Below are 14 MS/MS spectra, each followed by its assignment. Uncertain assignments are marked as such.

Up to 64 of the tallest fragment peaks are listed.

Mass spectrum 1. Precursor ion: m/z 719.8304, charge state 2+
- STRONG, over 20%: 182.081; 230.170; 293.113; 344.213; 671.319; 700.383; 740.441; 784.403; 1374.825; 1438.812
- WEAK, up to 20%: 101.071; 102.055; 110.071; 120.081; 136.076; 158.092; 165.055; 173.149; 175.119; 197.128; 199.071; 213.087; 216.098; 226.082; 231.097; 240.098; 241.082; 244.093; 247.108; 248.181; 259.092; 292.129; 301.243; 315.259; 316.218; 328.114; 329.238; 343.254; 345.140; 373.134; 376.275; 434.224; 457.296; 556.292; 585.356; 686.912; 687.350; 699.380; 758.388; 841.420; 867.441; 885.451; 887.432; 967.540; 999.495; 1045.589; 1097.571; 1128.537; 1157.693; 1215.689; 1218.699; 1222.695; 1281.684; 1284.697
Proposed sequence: [TMT6plex]-NPDDITNEEY, firm
Explained intensity: 47%; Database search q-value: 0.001
Peaks accounted for: 671.319 [b(4)], 230.170 [tag ion], 344.213 [b(1)], 293.113 [y(2)-H2O], 784.403 [b(5)], 182.081 [y(1)], 885.451 [b(6)], 556.292 [b(3)], 136.076 [imm Y], 867.441 [b(6)-H2O], 102.055 [imm E], 999.495 [b(7)], 328.114 [internal-PDD], 1128.537 [b(8)], 345.140 [internal-TNE], 316.218 [a(1)], 373.134 [internal-NEE]

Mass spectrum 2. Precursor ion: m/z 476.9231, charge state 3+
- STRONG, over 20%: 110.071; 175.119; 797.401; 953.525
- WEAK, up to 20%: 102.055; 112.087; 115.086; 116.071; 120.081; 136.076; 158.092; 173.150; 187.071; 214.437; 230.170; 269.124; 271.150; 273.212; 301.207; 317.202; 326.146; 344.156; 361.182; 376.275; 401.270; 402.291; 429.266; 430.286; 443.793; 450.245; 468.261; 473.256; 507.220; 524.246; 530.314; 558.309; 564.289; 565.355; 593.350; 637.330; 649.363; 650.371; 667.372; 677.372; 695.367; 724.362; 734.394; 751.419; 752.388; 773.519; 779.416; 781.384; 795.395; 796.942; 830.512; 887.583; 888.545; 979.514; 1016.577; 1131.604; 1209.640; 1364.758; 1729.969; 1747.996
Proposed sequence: [TMT6plex]-AQEHGLNFQR, firm
Explained intensity: 36%; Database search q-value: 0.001
Peaks accounted for: 175.119 [y(1)], 110.071 [imm H], 230.170 [tag ion], 558.309 [b(3)], 734.394 [y(6)], 158.092 [y(1)-NH3], 695.367 [b(4)], 667.372 [a(4)], 429.266 [b(2)], 530.314 [a(3)], 752.388 [b(5)], 112.087 [imm R-NH3], 102.055 [imm E], 564.289 [y(4)], 301.207 [b(1)], 979.514 [b(7)], 677.372 [y(5)], 273.212 [a(1)], 120.081 [imm F], 401.270 [a(2)], 450.245 [y(3)]

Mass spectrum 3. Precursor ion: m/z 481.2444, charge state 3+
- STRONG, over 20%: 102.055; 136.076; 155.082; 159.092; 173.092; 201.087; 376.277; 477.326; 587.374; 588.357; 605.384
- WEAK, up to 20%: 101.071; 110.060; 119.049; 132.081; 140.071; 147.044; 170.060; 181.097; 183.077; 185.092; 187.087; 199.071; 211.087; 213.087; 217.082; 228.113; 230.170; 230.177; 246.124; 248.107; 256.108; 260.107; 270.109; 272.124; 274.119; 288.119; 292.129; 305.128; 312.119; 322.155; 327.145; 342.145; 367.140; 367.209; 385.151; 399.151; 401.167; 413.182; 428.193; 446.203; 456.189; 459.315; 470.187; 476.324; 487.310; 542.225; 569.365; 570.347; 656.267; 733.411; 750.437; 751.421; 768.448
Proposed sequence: AEAESWYQTK[TMT6plex], firm
Explained intensity: 79%; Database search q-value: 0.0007
Peaks accounted for: 136.076 [imm Y], 201.087 [b(2)], 173.092 [a(2)], 477.326 [y(2)], 159.092 [imm W], 376.277 [y(1)], 102.055 [imm E], 588.357 [y(3)-NH3], 605.384 [y(3)], 587.374 [y(3)-H2O], 274.119 [internal-SW], 246.124 [internal-SW-CO], 288.119 [internal-AES], 230.170 [tag ion], 272.124 [b(3)], 768.448 [y(4)], 101.071 [imm Q], 750.437 [y(4)-H2O], 270.109 [internal-AES-H2O], 256.108 [internal-SW-H2O], 183.077 [b(2)-H2O], 292.129 [internal-YQ], 459.315 [y(2)-H2O], 199.071 [internal-ES-H2O], 217.082 [internal-ES], 751.421 [y(4)-NH3], 656.267 [b(6)-H2O], 401.167 [b(4)], 470.187 [b(5)-H2O]

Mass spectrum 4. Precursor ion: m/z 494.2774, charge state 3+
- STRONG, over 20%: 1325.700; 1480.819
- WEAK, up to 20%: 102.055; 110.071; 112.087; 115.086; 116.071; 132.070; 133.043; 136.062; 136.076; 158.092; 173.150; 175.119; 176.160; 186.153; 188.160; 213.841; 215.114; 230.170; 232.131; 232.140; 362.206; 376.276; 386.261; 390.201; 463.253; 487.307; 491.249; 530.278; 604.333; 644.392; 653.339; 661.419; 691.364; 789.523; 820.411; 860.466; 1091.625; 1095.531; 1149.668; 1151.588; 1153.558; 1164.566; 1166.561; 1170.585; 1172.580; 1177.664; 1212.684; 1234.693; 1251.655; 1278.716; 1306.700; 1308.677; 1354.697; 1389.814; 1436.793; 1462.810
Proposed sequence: [TMT6plex]-C[Carbamidomethyl]TLSEK[TMT6plex]ER, firm
Explained intensity: 54%; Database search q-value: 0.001
Peaks accounted for: 1480.819 [precursor], 175.119 [y(1)], 230.170 [tag ion], 491.249 [b(2)], 1306.700 [b(7)], 1278.716 [a(7)], 1091.625 [y(7)], 1177.664 [b(6)], 661.419 [y(3)], 390.201 [b(1)], 1149.668 [a(6)], 158.092 [y(1)-NH3], 112.087 [imm R-NH3], 604.333 [b(3)], 102.055 [imm E], 362.206 [a(1)], 691.364 [b(4)], 644.392 [y(3)-NH3], 820.411 [b(5)], 860.466 [y(5)-NH3], 463.253 [a(2)], 133.043 [imm C(cam)]

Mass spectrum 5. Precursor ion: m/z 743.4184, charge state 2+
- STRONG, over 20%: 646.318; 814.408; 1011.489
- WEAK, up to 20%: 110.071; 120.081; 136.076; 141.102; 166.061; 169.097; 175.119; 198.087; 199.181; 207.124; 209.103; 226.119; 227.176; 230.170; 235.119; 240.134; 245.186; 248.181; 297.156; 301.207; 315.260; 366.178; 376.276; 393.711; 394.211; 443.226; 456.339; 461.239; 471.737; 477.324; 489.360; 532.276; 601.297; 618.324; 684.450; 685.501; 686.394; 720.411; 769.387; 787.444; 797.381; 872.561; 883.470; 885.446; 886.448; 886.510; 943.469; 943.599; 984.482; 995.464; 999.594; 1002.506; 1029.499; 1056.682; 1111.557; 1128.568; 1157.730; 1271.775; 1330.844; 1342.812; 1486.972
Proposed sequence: [TMT6plex]-AC[Carbamidomethyl]ANPAAGSVILL, firm
Explained intensity: 61%; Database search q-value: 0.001
Peaks accounted for: 646.318 [b(4)], 814.408 [b(6)], 1011.489 [b(9)-H2O], 230.170 [tag ion], 1029.499 [b(9)], 443.226 [b(2)-H2O], 532.276 [b(3)], 797.381 [b(6)-NH3], 461.239 [b(2)], 618.324 [a(4)], 245.186 [y(2)], 297.156 [internal-PAAG], 240.134 [internal-PAA], 141.102 [internal-PA-CO], 1128.568 [b(10)], 169.097 [internal-PA], 227.176 [y(2)-H2O], 885.446 [b(7)], 301.207 [b(1)]

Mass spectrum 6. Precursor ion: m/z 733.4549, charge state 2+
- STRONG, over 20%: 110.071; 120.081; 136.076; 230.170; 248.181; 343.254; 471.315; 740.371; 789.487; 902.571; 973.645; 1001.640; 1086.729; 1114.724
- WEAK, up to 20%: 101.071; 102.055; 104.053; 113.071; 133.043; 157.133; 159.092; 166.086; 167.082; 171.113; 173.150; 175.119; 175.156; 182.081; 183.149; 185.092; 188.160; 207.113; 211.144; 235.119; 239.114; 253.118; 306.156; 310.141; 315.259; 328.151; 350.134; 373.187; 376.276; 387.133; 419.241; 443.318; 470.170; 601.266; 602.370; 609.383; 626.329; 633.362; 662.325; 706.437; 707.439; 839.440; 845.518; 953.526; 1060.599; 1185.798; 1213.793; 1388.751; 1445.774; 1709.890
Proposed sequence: [TMT6plex]-SK[TMT6plex]DIVLVAY, firm
Explained intensity: 50%; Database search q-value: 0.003
Peaks accounted for: 1001.640 [b(5)], 1114.724 [b(6)], 230.170 [tag ion], 789.487 [b(3)], 902.571 [b(4)], 136.076 [imm Y], 973.645 [a(5)], 1086.729 [a(6)], 1213.793 [b(7)], 182.081 [y(1)], 253.118 [y(2)], 1185.798 [a(7)]

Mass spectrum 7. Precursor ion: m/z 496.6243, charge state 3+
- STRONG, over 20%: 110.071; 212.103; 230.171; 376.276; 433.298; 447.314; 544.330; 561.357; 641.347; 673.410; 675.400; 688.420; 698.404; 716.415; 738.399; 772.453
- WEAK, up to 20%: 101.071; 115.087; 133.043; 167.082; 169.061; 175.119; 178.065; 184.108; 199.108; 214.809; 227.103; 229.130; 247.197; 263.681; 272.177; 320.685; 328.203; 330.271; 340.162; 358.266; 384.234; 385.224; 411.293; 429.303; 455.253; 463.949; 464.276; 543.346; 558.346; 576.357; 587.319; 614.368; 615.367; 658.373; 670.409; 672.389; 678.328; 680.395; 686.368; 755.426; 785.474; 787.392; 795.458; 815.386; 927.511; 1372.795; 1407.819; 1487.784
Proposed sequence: [TMT6plex]-KAEGTPNQGK[TMT6plex], good
Explained intensity: 62%
Peaks accounted for: 433.298 [y(2)], 230.171 [tag ion], 561.357 [y(3)], 716.415 [b(5)], 688.420 [a(5)], 698.404 [b(5)-H2O], 376.276 [y(1)], 675.400 [y(4)], 544.330 [y(3)-NH3], 212.103 [internal-PN], 772.453 [y(5)], 615.367 [b(4)], 755.426 [y(5)-NH3], 658.373 [y(4)-NH3], 558.346 [b(3)], 358.266 [b(1)], 429.303 [b(2)], 795.458 [b(6)-H2O], 199.108 [internal-TP], 184.108 [internal-PN-CO], 340.162 [internal-PNQ], 455.253 [b(7)-H2O^2+], 927.511 [b(7)], 543.346 [y(3)-H2O], 411.293 [b(2)-H2O], 101.071 [imm Q], 330.271 [a(1)]

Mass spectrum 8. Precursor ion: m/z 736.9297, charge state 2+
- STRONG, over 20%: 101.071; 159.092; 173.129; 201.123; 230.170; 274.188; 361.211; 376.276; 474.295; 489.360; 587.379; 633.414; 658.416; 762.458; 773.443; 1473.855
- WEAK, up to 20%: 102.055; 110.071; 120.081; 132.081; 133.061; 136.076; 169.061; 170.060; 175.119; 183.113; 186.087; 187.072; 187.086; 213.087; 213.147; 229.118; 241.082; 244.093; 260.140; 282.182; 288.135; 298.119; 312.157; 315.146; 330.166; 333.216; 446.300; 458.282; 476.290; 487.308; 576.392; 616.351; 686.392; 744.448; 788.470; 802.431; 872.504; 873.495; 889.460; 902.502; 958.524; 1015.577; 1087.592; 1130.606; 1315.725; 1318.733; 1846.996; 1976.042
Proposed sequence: [TMT6plex]-LDLDSIIAEVR, good
Explained intensity: 15%; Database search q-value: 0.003
Peaks accounted for: 230.170 [tag ion], 274.188 [y(2)], 175.119 [y(1)], 102.055 [imm E], 902.502 [y(8)], 458.282 [b(2)], 686.392 [b(4)], 1130.606 [y(10)], 1015.577 [y(9)]

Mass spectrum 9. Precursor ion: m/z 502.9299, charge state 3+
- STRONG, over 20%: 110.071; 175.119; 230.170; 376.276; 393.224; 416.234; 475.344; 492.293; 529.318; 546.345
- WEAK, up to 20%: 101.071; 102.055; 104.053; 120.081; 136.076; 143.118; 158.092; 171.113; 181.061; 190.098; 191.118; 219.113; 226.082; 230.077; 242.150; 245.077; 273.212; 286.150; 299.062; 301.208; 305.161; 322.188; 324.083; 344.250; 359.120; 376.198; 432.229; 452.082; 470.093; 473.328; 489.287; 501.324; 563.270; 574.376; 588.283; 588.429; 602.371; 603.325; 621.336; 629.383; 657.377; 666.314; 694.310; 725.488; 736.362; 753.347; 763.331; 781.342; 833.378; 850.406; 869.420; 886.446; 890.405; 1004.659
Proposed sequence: [TMT6plex]-ADLQNDEVAFR, firm
Explained intensity: 60%; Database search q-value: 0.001
Peaks accounted for: 416.234 [b(2)], 393.224 [y(3)], 175.119 [y(1)], 529.318 [b(3)], 230.170 [tag ion], 492.293 [y(4)], 120.081 [imm F], 621.336 [y(5)], 657.377 [b(4)], 850.406 [y(7)], 305.161 [y(2)-NH3], 101.071 [imm Q], 322.188 [y(2)], 158.092 [y(1)-NH3], 301.208 [b(1)], 736.362 [y(6)], 501.324 [a(3)], 102.055 [imm E], 603.325 [y(5)-H2O], 191.118 [internal-AF-CO], 230.077 [internal-ND], 143.118 [internal-VA-CO], 219.113 [internal-AF], 245.077 [internal-DE], 869.420 [b(6)-NH3], 376.198 [y(3)-NH3], 629.383 [a(4)], 171.113 [internal-VA], 833.378 [y(7)-NH3], 886.446 [b(6)], 359.120 [internal-NDE], 273.212 [a(1)], 242.150 [internal-LQ]

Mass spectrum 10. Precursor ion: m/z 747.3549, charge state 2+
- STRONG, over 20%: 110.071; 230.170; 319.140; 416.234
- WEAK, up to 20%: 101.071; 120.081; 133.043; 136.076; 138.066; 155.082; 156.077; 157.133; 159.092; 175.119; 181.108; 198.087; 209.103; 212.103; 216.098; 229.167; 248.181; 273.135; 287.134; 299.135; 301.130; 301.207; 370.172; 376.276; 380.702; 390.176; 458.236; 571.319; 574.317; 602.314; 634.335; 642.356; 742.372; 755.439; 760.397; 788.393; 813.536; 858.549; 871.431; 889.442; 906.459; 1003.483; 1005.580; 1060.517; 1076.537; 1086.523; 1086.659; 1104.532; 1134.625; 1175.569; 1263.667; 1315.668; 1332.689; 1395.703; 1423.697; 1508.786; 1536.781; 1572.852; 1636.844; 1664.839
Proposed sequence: [TMT6plex]-ADWWTNTAHY, firm
Explained intensity: 60%; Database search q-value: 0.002
Peaks accounted for: 110.071 [imm H], 230.170 [tag ion], 319.140 [y(2)], 416.234 [b(2)], 602.314 [b(3)], 788.393 [b(4)], 1003.483 [b(6)], 136.076 [imm Y], 889.442 [b(5)], 301.130 [y(2)-H2O], 1086.523 [b(7)-H2O], 209.103 [internal-AH], 760.397 [a(4)], 1104.532 [b(7)], 159.092 [imm W], 301.207 [b(1)], 1175.569 [b(8)], 198.087 [internal-TN-H2O], 216.098 [internal-TN], 1076.537 [a(7)], 871.431 [b(5)-H2O], 181.108 [internal-AH-CO], 287.134 [internal-NTA], 574.317 [a(3)], 390.176 [y(3)]

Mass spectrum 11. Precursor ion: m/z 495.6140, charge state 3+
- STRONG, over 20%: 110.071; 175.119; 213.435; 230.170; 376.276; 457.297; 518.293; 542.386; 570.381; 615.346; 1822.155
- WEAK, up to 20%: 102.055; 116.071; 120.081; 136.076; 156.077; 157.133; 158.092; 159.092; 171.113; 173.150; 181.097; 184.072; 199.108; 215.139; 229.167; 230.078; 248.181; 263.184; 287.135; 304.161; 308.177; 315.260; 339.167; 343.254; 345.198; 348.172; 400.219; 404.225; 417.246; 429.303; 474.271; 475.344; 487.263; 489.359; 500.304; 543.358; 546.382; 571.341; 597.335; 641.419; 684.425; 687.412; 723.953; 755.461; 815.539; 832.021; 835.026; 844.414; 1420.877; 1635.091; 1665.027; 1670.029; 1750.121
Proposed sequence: [TMT6plex]-LNLANDPTIER, firm
Explained intensity: 59%; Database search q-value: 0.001
Peaks accounted for: 457.297 [b(2)], 230.170 [tag ion], 615.346 [y(5)], 570.381 [b(3)], 175.119 [y(1)], 542.386 [a(3)], 518.293 [y(4)], 343.254 [b(1)], 641.419 [b(4)], 417.246 [y(3)], 597.335 [y(5)-H2O], 308.177 [y(5)^2+], 304.161 [y(2)], 199.108 [internal-PT], 315.260 [a(1)], 181.097 [internal-PT-H2O], 429.303 [a(2)], 844.414 [y(7)], 102.055 [imm E], 755.461 [b(5)], 230.078 [internal-ND], 158.092 [y(1)-NH3], 171.113 [internal-PT-CO], 287.135 [y(2)-NH3], 215.139 [internal-TI], 400.219 [y(3)-NH3]

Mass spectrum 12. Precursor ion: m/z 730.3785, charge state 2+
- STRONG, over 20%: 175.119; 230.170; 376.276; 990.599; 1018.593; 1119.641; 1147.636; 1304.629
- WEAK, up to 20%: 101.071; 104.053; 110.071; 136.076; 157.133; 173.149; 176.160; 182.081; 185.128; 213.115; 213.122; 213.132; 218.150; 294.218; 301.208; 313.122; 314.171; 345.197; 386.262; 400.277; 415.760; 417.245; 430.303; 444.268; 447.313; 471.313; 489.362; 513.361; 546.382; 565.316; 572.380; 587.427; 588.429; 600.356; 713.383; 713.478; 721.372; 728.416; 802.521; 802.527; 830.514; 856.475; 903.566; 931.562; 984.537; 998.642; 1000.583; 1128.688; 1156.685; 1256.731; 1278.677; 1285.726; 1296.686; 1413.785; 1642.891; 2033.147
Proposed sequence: [TMT6plex]-K[TMT6plex]GGETSEMY, firm
Explained intensity: 52%; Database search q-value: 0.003
Peaks accounted for: 1147.636 [b(7)], 1119.641 [a(7)], 230.170 [tag ion], 1018.593 [b(6)], 990.599 [a(6)], 1278.677 [b(8)], 931.562 [b(5)], 903.566 [a(5)], 415.760 [b(4)^2+], 802.521 [a(4)], 104.053 [imm M], 182.081 [y(1)], 313.122 [y(2)], 1000.583 [b(6)-H2O], 565.316 [b(7)-H2O^2+], 136.076 [imm Y], 587.427 [b(1)], 721.372 [precursor-H2O^2+], 830.514 [b(4)]

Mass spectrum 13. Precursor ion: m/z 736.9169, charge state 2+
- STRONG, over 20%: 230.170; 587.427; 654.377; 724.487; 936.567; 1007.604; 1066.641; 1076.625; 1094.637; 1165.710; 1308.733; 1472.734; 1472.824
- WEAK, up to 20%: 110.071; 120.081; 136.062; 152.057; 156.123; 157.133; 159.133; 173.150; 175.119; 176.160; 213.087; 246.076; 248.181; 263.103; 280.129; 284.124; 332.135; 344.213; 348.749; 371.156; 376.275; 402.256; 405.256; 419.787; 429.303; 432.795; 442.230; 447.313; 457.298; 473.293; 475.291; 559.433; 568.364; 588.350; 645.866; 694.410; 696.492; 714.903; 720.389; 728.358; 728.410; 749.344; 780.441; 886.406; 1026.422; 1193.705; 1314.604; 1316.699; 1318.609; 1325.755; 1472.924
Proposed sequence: [TMT6plex]-K[TMT6plex]HPDASVNF, firm
Explained intensity: 64%; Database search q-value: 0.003
Peaks accounted for: 936.567 [b(4)], 1472.824 [precursor], 1094.637 [b(6)], 724.487 [b(2)], 230.170 [tag ion], 1007.604 [b(5)], 1076.625 [b(6)-H2O], 1165.710 [a(7)], 654.377 [b(8)^2+], 587.427 [b(1)], 1066.641 [a(6)], 1193.705 [b(7)], 696.492 [a(2)], 263.103 [y(2)-NH3], 280.129 [y(2)], 588.350 [b(7)-H2O^2+], 284.124 [internal-PDA], 120.081 [imm F], 645.866 [b(8)-NH3^2+], 728.410 [precursor-NH3^2+], 749.344 [y(7)], 371.156 [internal-PDAS], 213.087 [internal-PD], 110.071 [imm H], 559.433 [a(1)], 886.406 [y(8)]

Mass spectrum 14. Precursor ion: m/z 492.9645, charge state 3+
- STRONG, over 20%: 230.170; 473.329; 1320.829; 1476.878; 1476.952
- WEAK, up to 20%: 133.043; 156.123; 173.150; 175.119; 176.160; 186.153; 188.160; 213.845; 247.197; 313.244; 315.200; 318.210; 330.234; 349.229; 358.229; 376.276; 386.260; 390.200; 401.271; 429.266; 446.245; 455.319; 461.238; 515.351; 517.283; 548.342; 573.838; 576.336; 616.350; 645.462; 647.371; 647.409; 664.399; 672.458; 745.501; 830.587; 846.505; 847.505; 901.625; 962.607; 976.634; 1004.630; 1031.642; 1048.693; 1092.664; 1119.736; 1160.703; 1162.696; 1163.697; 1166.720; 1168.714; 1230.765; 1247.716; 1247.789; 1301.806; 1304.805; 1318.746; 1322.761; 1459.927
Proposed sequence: [TMT6plex]-TN[Deamidated]AVSEIK[TMT6plex]R, fair
Peaks accounted for: 230.170 [tag ion], 1476.878 [precursor], 1031.642 [y(7)], 446.245 [b(2)], 517.283 [b(3)], 175.119 [y(1)], 645.462 [y(3)], 573.838 [y(8)^2+], 515.351 [y(2)-NH3], 616.350 [b(4)]

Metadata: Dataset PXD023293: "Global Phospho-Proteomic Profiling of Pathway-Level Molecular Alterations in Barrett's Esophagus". Taxon: Homo sapiens. Peptides were produced with trypsin as the protease. The peptides were measured on Q Exactive HF-X. The software merged each recognised isotope cluster into one peak at charge 1.